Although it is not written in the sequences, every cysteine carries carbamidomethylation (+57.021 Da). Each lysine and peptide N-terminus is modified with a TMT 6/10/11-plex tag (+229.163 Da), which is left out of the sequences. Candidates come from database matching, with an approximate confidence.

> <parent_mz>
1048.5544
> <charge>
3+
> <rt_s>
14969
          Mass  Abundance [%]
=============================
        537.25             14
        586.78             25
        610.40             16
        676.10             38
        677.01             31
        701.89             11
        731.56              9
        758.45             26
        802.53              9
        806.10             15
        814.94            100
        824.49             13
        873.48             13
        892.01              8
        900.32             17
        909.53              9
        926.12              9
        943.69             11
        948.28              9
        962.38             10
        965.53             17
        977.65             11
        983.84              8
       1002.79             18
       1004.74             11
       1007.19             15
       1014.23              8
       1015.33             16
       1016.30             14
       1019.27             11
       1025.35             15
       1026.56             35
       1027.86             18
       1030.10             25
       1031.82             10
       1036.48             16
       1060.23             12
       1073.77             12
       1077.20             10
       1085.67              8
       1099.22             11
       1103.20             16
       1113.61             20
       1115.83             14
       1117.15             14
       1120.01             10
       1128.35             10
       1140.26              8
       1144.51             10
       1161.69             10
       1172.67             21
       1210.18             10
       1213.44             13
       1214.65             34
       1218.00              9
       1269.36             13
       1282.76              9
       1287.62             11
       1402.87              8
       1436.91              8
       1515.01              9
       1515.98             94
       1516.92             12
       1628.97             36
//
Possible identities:
#1 QFLLAAEAVDDIPFGITSN(deam)SDVFSK (95%)
Modifications: deamidation on N19
Elemental formula: C138[13C]8H225N29[15N]2O45
Explained intensity: 50%
Bond coverage: 14 of 24
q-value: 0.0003
Order not shown by the fragments: Q1-L4, E7-A8, P13-I16, D21-V22, F23-K25
Peak assignments: y3 at 610.40, b4 at 731.56, b12++ at 758.45, b5 at 802.53, y13-H2O++ at 806.10, y13++ at 814.94, y5 at 824.49, b6 at 873.48, b16++ at 965.53, y16-H2O++ at 977.65, b17-H2O++ at 1007.19, y7 at 1026.56, b8 at 1073.77, y8 at 1113.61, b19++ at 1117.15, b9 at 1172.67, y9 at 1214.65, b10 at 1287.62, b11 at 1402.87, b12 at 1515.98, b12 iso1 at 1516.92, y13 at 1628.97

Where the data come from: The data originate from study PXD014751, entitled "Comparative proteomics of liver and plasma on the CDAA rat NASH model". Species: Rattus norvegicus. Experimental condition: strain: Han Wistar (RjHan:WI); time: 12 weeks on diet; diet: CDAA and CSAA animals mixed in one TMT plex. Protease: trypsin. The peptide ions were fragmented by CID; the mass spectrometer was Orbitrap Fusion Lumos. Expect fragment mass errors of up to 0.5 m/z.